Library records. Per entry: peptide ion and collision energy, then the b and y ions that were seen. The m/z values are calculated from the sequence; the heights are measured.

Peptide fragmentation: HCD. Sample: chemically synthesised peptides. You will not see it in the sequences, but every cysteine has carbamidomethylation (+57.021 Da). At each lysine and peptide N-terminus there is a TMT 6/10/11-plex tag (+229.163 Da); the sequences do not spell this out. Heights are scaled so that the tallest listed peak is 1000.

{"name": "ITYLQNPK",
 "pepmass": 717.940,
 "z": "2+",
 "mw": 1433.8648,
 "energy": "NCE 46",
 "mz": [343.254, 376.276, 444.302, 473.328, 587.371, 607.365, 715.430, 720.449, 828.514, 848.508, 962.551],
 "rel": [690, 410, 790, 1000, 90, 560, 40, 250, 30, 130, 30],
 "ann": ["b1", "y1", "b2", "y2", "y3", "b3", "y4", "b4", "y5", "b5", "b6"]}

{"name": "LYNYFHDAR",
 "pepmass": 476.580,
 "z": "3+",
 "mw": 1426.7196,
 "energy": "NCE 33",
 "mz": [175.119, 246.156, 249.625, 323.159, 343.254, 361.183, 404.690, 498.242, 506.318, 534.279, 543.244, 591.793, 620.361, 645.310, 783.424, 808.374, 922.417, 930.492],
 "rel": [150, 940, 500, 150, 260, 390, 40, 780, 360, 20, 20, 80, 1000, 350, 410, 70, 20, 120],
 "ann": ["y1", "y2", "y4 2+", "y5 2+", "b1", "y3", "y6 2+", "y4", "b2", "b6 2+", "y8 2+", "b7 2+", "b3", "y5", "b4", "y6", "y7", "b5"]}

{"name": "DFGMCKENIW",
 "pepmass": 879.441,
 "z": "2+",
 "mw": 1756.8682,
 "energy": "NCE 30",
 "mz": [345.197, 492.266, 549.287, 599.312, 663.833, 680.328, 707.346, 720.854, 777.396, 840.358, 918.525, 1078.555, 1209.596, 1266.617, 1413.686],
 "rel": [240, 90, 30, 90, 250, 70, 40, 980, 1000, 30, 40, 60, 30, 60, 100],
 "ann": ["b1", "b2", "b3", "b6 2+", "b7 2+", "b4", "y9 2+", "b8 2+", "b9 2+", "b5", "y5", "y6", "y7", "y8", "y9"]}